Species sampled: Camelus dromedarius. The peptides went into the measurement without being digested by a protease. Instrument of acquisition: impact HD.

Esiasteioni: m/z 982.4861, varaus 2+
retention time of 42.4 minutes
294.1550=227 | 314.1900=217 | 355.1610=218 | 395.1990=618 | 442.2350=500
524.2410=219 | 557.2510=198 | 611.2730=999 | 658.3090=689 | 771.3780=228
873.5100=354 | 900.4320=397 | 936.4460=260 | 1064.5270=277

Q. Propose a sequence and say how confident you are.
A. IAQESEIEKPIDSETKM(ox)
Estimated confidence: confident, 99%
Other contenders: none

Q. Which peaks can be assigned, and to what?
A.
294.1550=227 [unknown] | 314.1900=217 [unknown] | 355.1610=218 [unknown] | 395.1990=618 [y_3] | 442.2350=500 [b_4]
524.2410=219 [y_4] | 557.2510=198 [unknown] | 611.2730=999 [y_5] | 658.3090=689 [b_6] | 771.3780=228 [b_7]
873.5100=354 [unknown] | 900.4320=397 [b_8] | 936.4460=260 [y_8] | 1064.5270=277 [y_9]

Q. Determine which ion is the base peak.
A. Peak m/z 611.2730 -> y_5: the last 5 residues (SETKM), charge 1+.